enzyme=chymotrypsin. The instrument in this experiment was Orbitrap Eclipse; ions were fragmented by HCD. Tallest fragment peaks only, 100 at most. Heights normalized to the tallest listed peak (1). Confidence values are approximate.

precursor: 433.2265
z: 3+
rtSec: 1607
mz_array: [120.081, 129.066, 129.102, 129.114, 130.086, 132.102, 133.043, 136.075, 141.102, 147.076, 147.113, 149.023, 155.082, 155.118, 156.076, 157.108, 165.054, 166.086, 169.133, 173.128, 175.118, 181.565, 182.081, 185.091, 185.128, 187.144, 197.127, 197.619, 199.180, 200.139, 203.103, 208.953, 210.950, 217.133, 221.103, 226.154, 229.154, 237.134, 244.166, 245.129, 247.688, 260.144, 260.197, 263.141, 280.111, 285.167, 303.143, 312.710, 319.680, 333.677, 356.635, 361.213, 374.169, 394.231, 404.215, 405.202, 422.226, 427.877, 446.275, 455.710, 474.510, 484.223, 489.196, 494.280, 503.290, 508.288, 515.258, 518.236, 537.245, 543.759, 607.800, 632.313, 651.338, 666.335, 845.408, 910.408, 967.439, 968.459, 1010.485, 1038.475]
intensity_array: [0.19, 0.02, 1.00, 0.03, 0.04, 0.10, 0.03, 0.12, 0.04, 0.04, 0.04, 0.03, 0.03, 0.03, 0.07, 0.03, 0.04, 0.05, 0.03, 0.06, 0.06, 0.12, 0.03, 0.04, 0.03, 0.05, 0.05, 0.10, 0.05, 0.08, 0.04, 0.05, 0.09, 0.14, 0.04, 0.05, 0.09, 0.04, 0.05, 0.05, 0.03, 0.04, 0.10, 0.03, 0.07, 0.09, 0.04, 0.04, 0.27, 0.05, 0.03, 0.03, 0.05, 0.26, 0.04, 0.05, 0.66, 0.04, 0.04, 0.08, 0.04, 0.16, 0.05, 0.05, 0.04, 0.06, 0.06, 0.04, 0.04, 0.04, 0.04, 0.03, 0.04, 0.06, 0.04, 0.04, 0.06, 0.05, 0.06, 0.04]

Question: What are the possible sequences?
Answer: RQHPFEDGAKL (0.99)

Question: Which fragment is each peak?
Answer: 120.081 [imm. F], 129.114 [a1], 132.102 [y1], 203.103 [b3-NH3^2], 260.144 [b4^2], 260.197 [y2], 285.167 [b2], 333.677 [b5^2], 374.169 [int PFE], 394.231 [a3], 404.215 [b3-H2O], 405.202 [b3-NH3], 422.226 [b3], 455.710 [b7^2], 484.223 [b8^2], 489.196 [int PFED], 910.408 [b7], 967.439 [b8], 1010.485 [a9], 1038.475 [b9]

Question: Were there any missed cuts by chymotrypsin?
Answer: 1 missed: after F5.